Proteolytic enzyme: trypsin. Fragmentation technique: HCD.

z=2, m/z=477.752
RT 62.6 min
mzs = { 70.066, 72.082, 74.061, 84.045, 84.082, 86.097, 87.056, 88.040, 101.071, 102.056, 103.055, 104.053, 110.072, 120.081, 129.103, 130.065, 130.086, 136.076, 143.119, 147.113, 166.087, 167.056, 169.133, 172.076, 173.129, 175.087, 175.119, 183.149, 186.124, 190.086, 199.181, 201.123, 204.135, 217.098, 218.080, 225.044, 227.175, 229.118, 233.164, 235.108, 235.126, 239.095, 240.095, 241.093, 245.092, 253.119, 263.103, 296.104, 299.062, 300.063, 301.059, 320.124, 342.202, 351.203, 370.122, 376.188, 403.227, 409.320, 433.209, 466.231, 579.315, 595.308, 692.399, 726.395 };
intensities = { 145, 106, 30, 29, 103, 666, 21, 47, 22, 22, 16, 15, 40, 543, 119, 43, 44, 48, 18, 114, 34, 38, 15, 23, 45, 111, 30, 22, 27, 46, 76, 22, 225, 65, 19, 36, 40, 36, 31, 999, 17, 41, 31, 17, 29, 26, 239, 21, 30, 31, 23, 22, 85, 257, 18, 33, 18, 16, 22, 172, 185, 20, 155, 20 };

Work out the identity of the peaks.
84.082	Imm-K-NH3
86.097	Imm-L/I
88.040	a1
120.081	Imm-F
129.103	y1-H2O
130.086	y1-NH3
147.113	y1
186.124	y2-H2O
199.181	int. LI-CO
201.123	int. ID-CO
204.135	y2
227.175	int. LI
229.118	int. ID
235.108	a2
245.092	b2-H2O
263.103	b2
320.124	int. DFG
342.202	int. LID
351.203	y3
376.188	b3
433.209	int. IDFG
466.231	y4
579.315	y5
692.399	y6

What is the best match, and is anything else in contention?
DFLIDFGK
How sure: almost certain, 99%
Not ruled out: none in contention

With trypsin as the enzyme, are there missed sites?
There are none.

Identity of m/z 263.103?
At m/z 263.103 the ion is b2, which denotes the first 2 residues (DF), charge 1+.

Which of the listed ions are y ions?
y1, y2, y3, y4, y5 and y6.